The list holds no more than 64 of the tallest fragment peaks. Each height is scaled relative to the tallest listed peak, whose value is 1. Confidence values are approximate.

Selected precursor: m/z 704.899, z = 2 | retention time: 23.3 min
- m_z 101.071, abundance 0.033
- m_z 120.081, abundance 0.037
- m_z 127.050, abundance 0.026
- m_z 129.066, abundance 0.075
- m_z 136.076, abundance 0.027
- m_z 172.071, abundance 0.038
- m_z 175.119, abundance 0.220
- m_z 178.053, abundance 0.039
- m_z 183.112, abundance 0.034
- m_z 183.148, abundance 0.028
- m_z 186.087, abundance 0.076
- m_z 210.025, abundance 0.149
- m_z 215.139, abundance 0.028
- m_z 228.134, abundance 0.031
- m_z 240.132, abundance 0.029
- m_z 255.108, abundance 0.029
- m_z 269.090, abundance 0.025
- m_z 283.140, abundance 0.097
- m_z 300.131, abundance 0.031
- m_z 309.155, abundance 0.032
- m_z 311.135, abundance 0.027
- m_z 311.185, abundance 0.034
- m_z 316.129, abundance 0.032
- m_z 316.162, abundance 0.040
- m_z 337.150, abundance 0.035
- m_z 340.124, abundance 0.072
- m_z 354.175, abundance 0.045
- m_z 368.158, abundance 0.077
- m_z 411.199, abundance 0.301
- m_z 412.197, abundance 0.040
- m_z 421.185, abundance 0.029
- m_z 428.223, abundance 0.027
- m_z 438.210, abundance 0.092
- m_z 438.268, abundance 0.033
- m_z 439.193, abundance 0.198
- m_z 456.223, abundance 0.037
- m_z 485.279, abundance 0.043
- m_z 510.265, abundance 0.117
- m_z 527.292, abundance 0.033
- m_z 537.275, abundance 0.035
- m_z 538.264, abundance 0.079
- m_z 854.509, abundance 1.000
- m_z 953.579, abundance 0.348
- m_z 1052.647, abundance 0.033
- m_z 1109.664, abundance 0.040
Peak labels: 175.119: y1 +R, 854.509: y8, 953.579: y9 +V, 1052.647: y10 +V, 1109.664: y11 +G, 129.066: b2 +GA, 186.087: b3 +G, 300.131: b4 +N, 456.223: b6 +GV, 340.124: b5-NH3, 438.210: b6-H2O, 439.193: b6-NH3, 537.275: b7-H2O, 538.264: b7-NH3, 101.071: a2, 428.223: a6, 172.071: internal GN, 228.134: internal AGV, 438.268: internal PAGVI
Interpretation: GAGNGVVPAGVILER, 0.99
PTMs: none
Monoisotopic mass: 1407.7834 Da
Explained intensity: 63%
Bonds covered: 7 of 14
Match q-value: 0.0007
From protein: Mediator of DNA damage checkpoint protein 1 (MDC1, Q14676)
Precursor neutral mass: 1407.783 Da
Residues whose order the peaks leave open: G1-A2, P8-E14

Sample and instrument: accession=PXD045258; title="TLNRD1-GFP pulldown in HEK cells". The sample derives from Homo sapiens. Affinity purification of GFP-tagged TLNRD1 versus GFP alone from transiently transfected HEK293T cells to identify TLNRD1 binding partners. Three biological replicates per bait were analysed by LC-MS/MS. Sample conditions: strain: HEK293T; material: cell lysate; genotype: transient expression of GFP-TLNRD1; treatment: GFP-TLNRD1 bait; medium: DMEM with 10% fetal bovine serum; extract: GFP-Trap pulldown. The proteins had been digested by trypsin. Spectra from Orbitrap Fusion Lumos, fragmentation method HCD.